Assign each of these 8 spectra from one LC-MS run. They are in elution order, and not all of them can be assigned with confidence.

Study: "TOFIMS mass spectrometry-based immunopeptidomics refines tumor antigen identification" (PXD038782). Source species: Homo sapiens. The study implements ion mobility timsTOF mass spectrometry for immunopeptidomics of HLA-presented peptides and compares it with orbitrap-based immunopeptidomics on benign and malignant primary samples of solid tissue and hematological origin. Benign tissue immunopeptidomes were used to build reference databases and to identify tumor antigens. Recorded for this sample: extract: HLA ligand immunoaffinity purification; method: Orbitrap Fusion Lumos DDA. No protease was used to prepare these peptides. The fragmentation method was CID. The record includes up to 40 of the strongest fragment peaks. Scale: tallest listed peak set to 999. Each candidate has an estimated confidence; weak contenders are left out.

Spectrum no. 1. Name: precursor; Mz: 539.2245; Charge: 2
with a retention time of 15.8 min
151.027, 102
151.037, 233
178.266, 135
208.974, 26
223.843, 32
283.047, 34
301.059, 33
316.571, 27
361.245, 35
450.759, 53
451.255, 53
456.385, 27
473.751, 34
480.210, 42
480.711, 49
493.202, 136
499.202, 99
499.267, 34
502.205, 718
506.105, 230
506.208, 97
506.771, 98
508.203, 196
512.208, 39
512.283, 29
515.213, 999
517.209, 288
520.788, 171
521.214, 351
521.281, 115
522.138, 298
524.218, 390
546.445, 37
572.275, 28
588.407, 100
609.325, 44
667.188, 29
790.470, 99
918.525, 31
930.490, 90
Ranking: no peptide assigned
Part of the spectrum fits: GTQSDKVTLK (2+), giving 361.245 [y3] | 588.407 [y5] | 790.470 [y7] | 918.525 [y8] | 930.490 [b9]

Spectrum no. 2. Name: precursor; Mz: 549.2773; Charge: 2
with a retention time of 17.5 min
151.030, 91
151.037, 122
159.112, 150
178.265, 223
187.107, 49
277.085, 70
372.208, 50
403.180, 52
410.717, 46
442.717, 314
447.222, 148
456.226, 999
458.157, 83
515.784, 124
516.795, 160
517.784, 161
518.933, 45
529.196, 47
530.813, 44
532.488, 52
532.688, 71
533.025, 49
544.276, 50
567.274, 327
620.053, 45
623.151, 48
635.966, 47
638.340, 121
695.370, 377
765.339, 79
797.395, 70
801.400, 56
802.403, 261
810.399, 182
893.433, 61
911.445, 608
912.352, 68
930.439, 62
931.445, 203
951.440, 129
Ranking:
#1 SVTDKGSFEK	highly likely, 95%
Formula: C47H76N12O18
Calculated monoisotopic mass: 1096.5401 Da
Mass error: -0.0 ppm
Intensity explained: 52%
Backbone bonds with an ion: 5 of 9
From protein: GTP-binding protein RAD (RRAD, P55042)
Protein's organism: Homo sapiens
Residues the ladder does not order: S1-V2, G6-E9
Peak assignments: 456.226 [y8²⁺] | 911.445 [y8] | 695.370 [y6] | 567.274 [y5] | 810.399 [y7] | 159.112 [a2] | 447.222 [y8-H2O²⁺] | 951.440 [b9] | 893.433 [y8-H2O] | 403.180 [b4] | 187.107 [b2]
Likely interfering peptide: NPRQAAYEM(ox) (2+), giving 458.157 [y3] | 529.196 [y4] | 801.400 [b7] | 930.439 [b8]

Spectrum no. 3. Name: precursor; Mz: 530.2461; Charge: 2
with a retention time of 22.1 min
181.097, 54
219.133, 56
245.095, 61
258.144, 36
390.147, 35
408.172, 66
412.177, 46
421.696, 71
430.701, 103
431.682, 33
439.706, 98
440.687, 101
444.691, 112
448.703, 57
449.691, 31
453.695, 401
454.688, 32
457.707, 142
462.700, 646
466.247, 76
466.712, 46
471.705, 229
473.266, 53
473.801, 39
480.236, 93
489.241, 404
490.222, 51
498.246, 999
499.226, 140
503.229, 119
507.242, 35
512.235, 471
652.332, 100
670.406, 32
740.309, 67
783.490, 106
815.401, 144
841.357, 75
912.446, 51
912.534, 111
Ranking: unknown

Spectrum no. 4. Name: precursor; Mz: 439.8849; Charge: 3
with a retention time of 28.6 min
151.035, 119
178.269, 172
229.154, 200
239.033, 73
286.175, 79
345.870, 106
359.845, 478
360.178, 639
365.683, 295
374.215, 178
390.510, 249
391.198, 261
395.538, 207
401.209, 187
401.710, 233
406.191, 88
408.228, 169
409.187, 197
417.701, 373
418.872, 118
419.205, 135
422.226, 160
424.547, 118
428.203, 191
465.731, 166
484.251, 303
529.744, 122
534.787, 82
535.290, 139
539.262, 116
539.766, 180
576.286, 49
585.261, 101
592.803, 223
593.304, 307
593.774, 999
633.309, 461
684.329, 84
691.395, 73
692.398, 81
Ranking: unidentified

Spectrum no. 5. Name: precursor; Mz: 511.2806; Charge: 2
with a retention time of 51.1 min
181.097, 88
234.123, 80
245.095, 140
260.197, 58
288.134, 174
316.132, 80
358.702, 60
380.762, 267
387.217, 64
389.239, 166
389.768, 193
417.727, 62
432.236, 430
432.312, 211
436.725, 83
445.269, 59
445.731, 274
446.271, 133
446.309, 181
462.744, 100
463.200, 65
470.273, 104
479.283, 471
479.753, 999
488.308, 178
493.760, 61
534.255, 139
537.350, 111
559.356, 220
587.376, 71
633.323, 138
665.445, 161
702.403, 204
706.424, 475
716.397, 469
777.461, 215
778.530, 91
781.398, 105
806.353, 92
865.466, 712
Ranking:
#1 GVYDVVELK	almost certain, 99%
Formula: C47H76N10O15
Calculated monoisotopic mass: 1020.5492 Da
Mass error: -2.5 ppm
Intensity explained: 21%
Backbone bonds with an ion: 6 of 8
From protein: Cleavage and polyadenylation specificity factor subunit 7 (CPSF7, Q8N684)
Protein's organism: Homo sapiens
Residues the ladder does not order: G1-V2, L8-K9
Peak assignments: 865.466 [y7] | 702.403 [y6] | 488.308 [y4] | 389.239 [y3] | 534.255 [b5] | 633.323 [b6] | 587.376 [y5] | 260.197 [y2]

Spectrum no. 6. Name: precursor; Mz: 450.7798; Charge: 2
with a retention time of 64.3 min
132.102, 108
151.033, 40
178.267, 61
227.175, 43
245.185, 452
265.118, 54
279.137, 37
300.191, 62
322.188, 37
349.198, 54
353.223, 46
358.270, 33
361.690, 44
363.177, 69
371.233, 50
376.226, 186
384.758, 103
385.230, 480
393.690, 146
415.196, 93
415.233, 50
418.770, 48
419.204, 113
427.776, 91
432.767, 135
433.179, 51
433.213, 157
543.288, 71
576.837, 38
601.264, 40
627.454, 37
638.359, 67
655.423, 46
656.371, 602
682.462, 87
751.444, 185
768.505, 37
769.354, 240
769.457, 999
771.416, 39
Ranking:
#1 SADRLIII	highly likely, 85%
Formula: C40H73N11O12
Calculated monoisotopic mass: 899.5440 Da
Mass error: +1.1 ppm
Intensity explained: 61%
Backbone bonds with an ion: 4 of 7
From protein: WD repeat-containing protein 5B (WDR5B, Q86VZ2)
Protein's organism: Homo sapiens
Residues the ladder does not order: S1-D3, R4-L5
Peak assignments: 769.457 [b7] | 656.371 [b6] | 385.230 [b7²⁺] | 245.185 [y2] | 376.226 [b7-H2O²⁺] | 751.444 [b7-H2O] | 132.102 [y1] | 543.288 [b5] | 638.359 [b6-H2O] | 227.175 [y2-H2O] | 627.454 [y5] | 358.270 [y3]

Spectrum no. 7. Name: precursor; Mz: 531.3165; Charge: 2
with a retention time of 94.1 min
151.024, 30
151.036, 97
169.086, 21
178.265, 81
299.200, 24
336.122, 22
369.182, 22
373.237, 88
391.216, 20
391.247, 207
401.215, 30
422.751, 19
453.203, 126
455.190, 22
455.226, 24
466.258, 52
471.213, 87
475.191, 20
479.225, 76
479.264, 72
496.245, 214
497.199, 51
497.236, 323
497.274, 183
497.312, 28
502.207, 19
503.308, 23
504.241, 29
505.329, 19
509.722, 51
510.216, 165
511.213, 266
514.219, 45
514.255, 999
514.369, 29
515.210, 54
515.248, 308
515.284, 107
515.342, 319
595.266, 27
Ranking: not identified

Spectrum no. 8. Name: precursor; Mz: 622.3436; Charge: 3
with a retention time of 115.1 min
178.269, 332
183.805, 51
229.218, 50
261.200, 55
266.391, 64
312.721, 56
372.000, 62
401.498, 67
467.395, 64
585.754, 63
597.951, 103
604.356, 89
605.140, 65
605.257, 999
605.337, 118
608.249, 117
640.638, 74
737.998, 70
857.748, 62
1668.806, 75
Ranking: no peptide assigned